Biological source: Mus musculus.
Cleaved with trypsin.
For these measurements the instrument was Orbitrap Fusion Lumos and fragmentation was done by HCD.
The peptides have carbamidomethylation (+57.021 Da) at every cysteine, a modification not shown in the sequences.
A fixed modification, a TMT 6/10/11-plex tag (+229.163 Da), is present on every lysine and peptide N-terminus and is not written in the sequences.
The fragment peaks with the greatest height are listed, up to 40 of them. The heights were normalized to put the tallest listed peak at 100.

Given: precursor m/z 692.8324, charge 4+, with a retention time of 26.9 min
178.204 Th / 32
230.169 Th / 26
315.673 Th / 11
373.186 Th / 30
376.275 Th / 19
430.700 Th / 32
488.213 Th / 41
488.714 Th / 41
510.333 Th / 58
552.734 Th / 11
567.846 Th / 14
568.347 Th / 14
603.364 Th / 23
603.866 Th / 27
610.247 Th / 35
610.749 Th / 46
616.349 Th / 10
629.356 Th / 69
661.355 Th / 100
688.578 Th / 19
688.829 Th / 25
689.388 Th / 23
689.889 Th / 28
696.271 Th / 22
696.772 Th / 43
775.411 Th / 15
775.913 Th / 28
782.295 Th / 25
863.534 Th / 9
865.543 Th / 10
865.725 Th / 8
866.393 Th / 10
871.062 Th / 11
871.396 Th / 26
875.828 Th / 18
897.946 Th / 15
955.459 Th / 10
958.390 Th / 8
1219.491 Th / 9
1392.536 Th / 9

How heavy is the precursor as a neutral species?
Neutral mass: 2767.300 Da; formula: (m/z − 1.00728) × 4.

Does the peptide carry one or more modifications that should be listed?
Negative.

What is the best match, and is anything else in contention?
ERDDDDEDGDGDADGATGKK
Conf.: confident

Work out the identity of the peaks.
230.169 intact tag, 315.673 b3++, 373.186 b4++, 376.275 y1, 430.700 b5++, 488.213 b6++, 488.714 b6++ isotope, 510.333 y6++, 552.734 b7++, 567.846 y7++, 568.347 y7++ isotope, 603.364 y8++, 603.866 y8++ isotope, 610.247 b8++, 610.749 b8++ isotope, 688.578 precursor-NH3++++, 688.829 precursor-NH3++++ isotope, 689.388 y10++, 689.889 y10++ isotope, 696.271 b10++, 775.411 y12++, 782.295 b12++, 958.390 b6-NH3, 1219.491 b8

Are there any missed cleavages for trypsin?
2 left uncut: after R2 and K19.

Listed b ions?
b3, b4, b5, b6, b7, b8, b10 and b12.

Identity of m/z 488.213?
The ion observed at m/z 488.213 is b6++. It represents the first 6 residues (ERDDDD), charge 2+.

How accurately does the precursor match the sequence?
We calculate m/z 692.8320, so the error is +0.6 ppm.